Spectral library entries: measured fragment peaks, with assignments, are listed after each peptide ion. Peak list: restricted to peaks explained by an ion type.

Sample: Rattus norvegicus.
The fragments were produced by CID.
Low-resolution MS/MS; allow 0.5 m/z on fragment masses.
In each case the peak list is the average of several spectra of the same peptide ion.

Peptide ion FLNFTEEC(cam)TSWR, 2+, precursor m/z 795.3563
1) 361.2 : 20 <y2>
2) 375.2 : 13 <b3>
3) 448.2 : 29 <y3>
4) 522.3 : 11 <b4>
5) 549.4 : 27 <y4>
6) 605.4 : 8 <b5-H2O>
7) 623.3 : 10 <b5>
8) 656.4 : 42 <y10-H2O^2>
9) 665.5 : 35 <y10^2>
10) 709.3 : 47 <y5>
11) 710.4 : 11 <y5+i>
12) 734.4 : 11 <b6-H2O>
13) 735.3 : 14 <b6-NH3>
14) 752.3 : 13 <b6>
15) 786.2 : 24 <prec-H2O^2>
16) 838.4 : 63 <y6>
17) 839.4 : 19 <y6+i>
18) 863.4 : 7 <b7-H2O>
19) 864.3 : 11 <b7-NH3>
20) 881.4 : 12 <b7>
21) 967.4 : 65 <y7>
22) 968.4 : 24 <y7+i>
23) 1024.4 : 8 <b8-NH3>
24) 1041.3 : 7 <b8>
25) 1050.4 : 8 <y8-H2O>
26) 1068.4 : 100 <y8>
27) 1069.4 : 40 <y8+i>
28) 1124.4 : 7 <b9-H2O>
29) 1142.4 : 10 <b9>
30) 1197.5 : 8 <y9-H2O>
31) 1215.5 : 36 <y9>
32) 1216.4 : 18 <y9+i>
33) 1229.4 : 11 <b10>
34) 1312.5 : 8 <y10-NH3>
35) 1329.5 : 26 <y10>
36) 1330.6 : 15 <y10+i>
Confidence in the match: 99%